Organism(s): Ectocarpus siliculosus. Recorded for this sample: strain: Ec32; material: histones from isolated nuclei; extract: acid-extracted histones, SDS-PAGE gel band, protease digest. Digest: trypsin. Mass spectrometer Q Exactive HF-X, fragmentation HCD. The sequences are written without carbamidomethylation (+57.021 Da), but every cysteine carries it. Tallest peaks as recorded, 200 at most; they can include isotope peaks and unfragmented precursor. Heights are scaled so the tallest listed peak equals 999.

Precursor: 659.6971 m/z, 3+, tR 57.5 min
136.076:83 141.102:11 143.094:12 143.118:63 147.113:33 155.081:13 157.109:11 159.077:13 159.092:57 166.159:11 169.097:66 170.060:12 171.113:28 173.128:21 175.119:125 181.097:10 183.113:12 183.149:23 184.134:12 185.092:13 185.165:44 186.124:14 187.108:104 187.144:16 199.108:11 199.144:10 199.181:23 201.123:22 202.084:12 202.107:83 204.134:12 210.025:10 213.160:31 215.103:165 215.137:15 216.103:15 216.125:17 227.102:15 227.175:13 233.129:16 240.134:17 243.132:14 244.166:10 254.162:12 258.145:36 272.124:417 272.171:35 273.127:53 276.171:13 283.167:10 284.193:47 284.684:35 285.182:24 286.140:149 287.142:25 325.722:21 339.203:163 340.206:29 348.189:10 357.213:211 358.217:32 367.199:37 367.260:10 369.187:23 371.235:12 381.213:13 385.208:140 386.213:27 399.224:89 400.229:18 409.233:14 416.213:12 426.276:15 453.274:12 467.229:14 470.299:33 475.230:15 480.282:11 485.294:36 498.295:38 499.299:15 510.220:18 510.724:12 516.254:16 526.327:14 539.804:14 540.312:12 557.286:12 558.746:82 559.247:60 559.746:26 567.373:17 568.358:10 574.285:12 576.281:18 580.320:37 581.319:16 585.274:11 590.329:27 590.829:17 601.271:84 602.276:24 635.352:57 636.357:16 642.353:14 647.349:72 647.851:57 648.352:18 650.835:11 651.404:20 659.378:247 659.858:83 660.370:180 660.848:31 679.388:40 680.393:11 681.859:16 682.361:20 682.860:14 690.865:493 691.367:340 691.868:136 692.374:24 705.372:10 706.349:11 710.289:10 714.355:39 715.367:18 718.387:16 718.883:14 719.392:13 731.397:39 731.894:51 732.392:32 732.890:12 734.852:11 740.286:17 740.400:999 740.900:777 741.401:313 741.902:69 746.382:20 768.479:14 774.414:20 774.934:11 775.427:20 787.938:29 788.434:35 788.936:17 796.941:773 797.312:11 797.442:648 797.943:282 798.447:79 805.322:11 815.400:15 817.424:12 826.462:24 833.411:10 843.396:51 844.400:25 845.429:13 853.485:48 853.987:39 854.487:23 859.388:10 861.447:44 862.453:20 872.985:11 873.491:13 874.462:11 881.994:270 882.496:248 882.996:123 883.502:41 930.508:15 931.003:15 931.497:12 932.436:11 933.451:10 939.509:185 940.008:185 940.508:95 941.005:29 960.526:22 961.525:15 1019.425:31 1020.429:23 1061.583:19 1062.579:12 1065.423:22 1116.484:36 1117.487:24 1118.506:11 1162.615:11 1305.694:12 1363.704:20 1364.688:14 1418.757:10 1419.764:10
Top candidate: VDGLIVSNTTVSRPSYLR
ID confidence: secure, 99%
Elemental formula: C86H145N25O28
Calculated monoisotopic mass: 1976.0691 Da
Explained intensity: 75%
Bonds covered: 11 of 17
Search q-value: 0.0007
Protein: Dihydroorotate dehydrogenase (quinone), mitochondrial (Esi_0000_0145, D8LB11)
Species: Ectocarpus siliculosus
Observed mass: 1976.069 Da
Residues the ladder does not order: T10-R13, P14-L17
Fragment assignments: y1 175.119; y5 635.352; y9^2 539.804; y10^2 590.329; y11^2 647.349; y12^2 690.865; y13^2 740.400; y14^2 796.941; y15^2 853.485; y16^2 881.994; y17^2 939.509; b2 215.103; b3 272.124; b4 385.208; b5 498.295; y1-H2O 157.109; y8-NH3 960.526; y9-NH3 1061.583; y10-NH3 1162.615; y12-NH3 1363.704; y12-H2O^2 681.859; y13-H2O^2 731.397; y13-NH3^2 731.894; y14-H2O^2 787.938; y14-NH3^2 788.434; y16-H2O^2 872.985; y17-H2O^2 930.508; b4-H2O 367.199; b5-H2O 480.282; a2 187.108; a4 357.213; a5 470.299; int GL-CO 143.118; int GL 171.113; int TV-CO 173.128; int TV-H2O 183.113; int PS 185.092; int IV-CO 185.165; int LI-CO 199.181; int TV 201.123; int SN 202.084; int IV 213.160; int LI 227.175; int RP 254.162; int DGL 286.140; int DGLI 399.224; int NTTV 416.213; imm(Y) 136.076; b3 13C 273.127; int DGL 13C 287.142; a4 13C 358.217; b4 13C 386.213; int DGLI 13C 400.229; b5 13C 499.299; y10^2 13C 590.829; y5 13C 636.357; y11^2 13C 647.851; y11^2 13C2 648.352; y12-H2O^2 13C 682.361; y12-H2O^2 13C2 682.860; y12^2 13C 691.367; y12^2 13C2 691.868; y12^2 13C3 692.374; y13-NH3^2 13C 732.392; y13-NH3^2 13C2 732.890; y13^2 13C 740.900; y13^2 13C2 741.401; y13^2 13C3 741.902; y14-NH3^2 13C 788.936; y14^2 13C 797.442; y14^2 13C2 797.943; y14^2 13C3 798.447; y15^2 13C 853.987; y15^2 13C2 854.487; y16-H2O^2 13C 873.491; y16^2 13C 882.496; y16^2 13C2 882.996; y16^2 13C3 883.502; y17-H2O^2 13C 931.003; y17-H2O^2 13C2 931.497; y17^2 13C 940.008; y17^2 13C2 940.508; y17^2 13C3 941.005; y8-NH3 13C 961.525; y9-NH3 13C 1062.579